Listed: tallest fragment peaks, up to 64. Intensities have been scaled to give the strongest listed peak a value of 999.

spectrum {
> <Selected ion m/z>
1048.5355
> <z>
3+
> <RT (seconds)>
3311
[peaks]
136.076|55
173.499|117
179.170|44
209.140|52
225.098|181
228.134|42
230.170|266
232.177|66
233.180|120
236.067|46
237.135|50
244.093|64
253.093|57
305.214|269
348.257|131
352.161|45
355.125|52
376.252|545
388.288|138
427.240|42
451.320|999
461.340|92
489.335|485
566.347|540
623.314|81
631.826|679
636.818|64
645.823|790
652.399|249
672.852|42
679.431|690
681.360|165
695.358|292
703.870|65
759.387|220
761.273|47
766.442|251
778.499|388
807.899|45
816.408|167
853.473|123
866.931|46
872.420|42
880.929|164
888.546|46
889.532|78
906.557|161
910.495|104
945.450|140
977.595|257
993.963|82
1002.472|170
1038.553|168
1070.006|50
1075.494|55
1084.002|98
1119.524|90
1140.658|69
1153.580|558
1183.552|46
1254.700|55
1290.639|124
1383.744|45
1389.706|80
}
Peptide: [+304.2071]-AIYNSGQDHVQNEENYAQVLDK[+304.2071] (very strong)
Error: +1.0 ppm
Backbone bonds with an ion: 21 of 21
Measured neutral mass: 3142.585 Da
Residues whose order the peaks leave open: none
Labelled peaks: immonium Y (136.076), HV-CO internal (209.140), DH-CO internal (225.098), VQ internal (228.134), HV internal (237.135), QD internal (244.093), DH internal (253.093), tag ion (305.214), a1 (348.257), DHV internal (352.161), b1 (376.252), y1 (451.320), a2 (461.340), b2 (489.335), y2 (566.347), b9-H2O²⁺ (636.818), b9²⁺ (645.823), b3 (652.399), y3 (679.431), b10²⁺ (695.358), b11²⁺ (759.387), b4 (766.442), y4 (778.499), b12-NH3²⁺ (807.899), b12²⁺ (816.408), b5 (853.473), b13-NH3²⁺ (872.420), b13²⁺ (880.929), y5-H2O (888.546), y5-NH3 (889.532), y5 (906.557), b6 (910.495), b14²⁺ (945.450), y6 (977.595), b15-NH3²⁺ (993.963), b15²⁺ (1002.472), b7 (1038.553), b16-NH3²⁺ (1075.494), b16²⁺ (1084.002), b17²⁺ (1119.524), y7 (1140.658), b8 (1153.580), b18²⁺ (1183.552), y8 (1254.700), b9 (1290.639), y9 (1383.744), b10 (1389.706)

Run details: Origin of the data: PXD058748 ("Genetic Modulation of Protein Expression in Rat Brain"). Origin (species): Rattus norvegicus. Conditions of this sample: material: whole brain. Digestion protease: trypsin. The measurements used Orbitrap Fusion as the mass spectrometer and HCD for fragmentation.